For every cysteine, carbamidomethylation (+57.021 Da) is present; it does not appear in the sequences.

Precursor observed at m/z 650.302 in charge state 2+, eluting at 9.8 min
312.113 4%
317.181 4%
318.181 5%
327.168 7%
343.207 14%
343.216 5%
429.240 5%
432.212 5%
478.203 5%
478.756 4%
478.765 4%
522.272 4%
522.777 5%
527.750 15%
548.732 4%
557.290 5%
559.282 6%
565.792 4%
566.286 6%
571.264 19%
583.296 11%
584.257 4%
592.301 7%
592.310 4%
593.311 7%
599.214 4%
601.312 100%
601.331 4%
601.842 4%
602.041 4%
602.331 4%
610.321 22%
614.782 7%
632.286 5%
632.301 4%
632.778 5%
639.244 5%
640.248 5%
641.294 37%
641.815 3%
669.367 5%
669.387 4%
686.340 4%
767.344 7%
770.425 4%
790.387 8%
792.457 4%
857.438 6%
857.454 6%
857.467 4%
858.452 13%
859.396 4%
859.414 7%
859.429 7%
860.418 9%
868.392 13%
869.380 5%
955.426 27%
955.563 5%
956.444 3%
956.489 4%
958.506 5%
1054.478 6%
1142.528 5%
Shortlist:
1) ASSVSTKES[Phospho]PAR (0.99)
Chemical formula: C49H87N16O23P
Calculated monoisotopic mass: 1298.5868 Da
Explained intensity: 58%
Cleavages seen: 9 of 11
Protein's organism: Homo sapiens
Order taken from the database: P10-R12
What each peak is:
  601.312 precursor-H3PO4++
  641.294 precursor-H2O++
  955.426 y8
  571.264 y10++
  527.750 y9++
  343.207 y3
  868.392 y7
  790.387 b8
  327.168 b4-H2O
  859.414 b9-H3PO4
  614.782 y11++
  767.344 y6
  1054.478 y9
  857.454 y8-H3PO4
  669.367 y6-H3PO4
  432.212 b5
  639.244 y5
  522.777 y10-H3PO4++ isotope
  565.792 y11-H3PO4++
  478.765 y9-H3PO4++
  317.181 int. STK
  522.272 y10-H3PO4++
  770.425 y7-H3PO4

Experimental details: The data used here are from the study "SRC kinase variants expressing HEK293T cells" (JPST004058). The biological material was derived from Homo sapiens. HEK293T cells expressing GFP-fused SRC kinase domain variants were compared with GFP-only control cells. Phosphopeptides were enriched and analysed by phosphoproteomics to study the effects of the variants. The sample: strain: HEK293T; material: cell lysate; extract: TiO2 phosphopeptide enrichment; genotype: GFP only (control). Protease: trypsin.